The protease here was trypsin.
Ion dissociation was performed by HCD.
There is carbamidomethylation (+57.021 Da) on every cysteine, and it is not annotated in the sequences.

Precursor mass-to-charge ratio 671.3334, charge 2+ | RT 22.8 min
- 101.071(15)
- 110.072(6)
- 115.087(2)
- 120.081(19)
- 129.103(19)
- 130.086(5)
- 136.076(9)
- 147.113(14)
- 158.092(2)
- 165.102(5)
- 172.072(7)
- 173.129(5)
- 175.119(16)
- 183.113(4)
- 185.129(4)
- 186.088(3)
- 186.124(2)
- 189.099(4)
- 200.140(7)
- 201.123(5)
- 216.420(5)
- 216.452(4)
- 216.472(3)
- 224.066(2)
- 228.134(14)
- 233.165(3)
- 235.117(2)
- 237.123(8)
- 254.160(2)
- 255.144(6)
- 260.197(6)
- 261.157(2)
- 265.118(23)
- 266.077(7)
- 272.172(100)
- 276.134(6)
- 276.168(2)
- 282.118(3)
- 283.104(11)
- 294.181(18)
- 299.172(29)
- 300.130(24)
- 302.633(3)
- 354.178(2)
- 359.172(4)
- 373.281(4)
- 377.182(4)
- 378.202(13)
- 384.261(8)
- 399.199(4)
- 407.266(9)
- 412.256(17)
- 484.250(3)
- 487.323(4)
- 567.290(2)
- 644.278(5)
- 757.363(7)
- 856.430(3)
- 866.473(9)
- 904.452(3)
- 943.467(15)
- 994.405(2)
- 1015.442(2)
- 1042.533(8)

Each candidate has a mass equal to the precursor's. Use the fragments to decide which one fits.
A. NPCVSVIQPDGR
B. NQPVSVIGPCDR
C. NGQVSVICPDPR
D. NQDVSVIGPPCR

Choose C, NGQVSVICPDPR.

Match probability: 0.99
Fragment ions:
101.071,immonium Q
158.092,y1-NH3
172.072,b2
175.119,y1
254.160,y2-H2O
255.144,y2-NH3
272.172,y2
282.118,b3-H2O
283.104,b3-NH3
300.130,b3
399.199,b4
484.250,y4
567.290,b6-H2O
644.278,y5
757.363,y6
856.430,y7
943.467,y8
1042.533,y9